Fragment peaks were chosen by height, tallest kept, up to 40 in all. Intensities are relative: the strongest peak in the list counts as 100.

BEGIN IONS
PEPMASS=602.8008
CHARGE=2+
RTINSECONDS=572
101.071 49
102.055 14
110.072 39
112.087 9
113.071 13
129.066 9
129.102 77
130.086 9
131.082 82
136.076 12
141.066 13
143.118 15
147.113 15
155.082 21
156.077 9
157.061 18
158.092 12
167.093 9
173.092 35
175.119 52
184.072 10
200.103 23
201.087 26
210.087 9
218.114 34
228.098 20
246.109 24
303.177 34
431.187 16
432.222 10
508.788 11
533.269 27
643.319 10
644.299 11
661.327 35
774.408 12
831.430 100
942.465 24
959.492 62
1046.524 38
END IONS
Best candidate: (cam)-TSQGLETQQR - strong, 85%; alternatively other - very weak, 15%
Molecular formula: C47H81N17O20
Protein match: Complement C3 (C3, Q2UVX4)
Precursor neutral mass: 1203.587 Da
Order not fixed by the main ion series: E6-Q8
Fragment ions: 101.071 is imm Q | 102.055 is imm E | 112.087 is imm R-17 | 131.082 is a(1) | 158.092 is y(1)-17 | 175.119 is y(1) | 218.114 is a(2) | 228.098 is b(2)-18 | 246.109 is b(2) | 303.177 is y(2) | 431.187 is b(4) | 643.319 is y(5)-18 | 644.299 is y(5)-17 | 661.327 is y(5) | 774.408 is y(6) | 831.430 is y(7) | 942.465 is y(8)-17 | 959.492 is y(8) | 1046.524 is y(9)

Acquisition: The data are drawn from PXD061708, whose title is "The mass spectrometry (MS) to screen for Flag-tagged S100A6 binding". Source species: Homo sapiens. enzyme=trypsin. Fragment spectra were generated by HCD and measured on Q Exactive.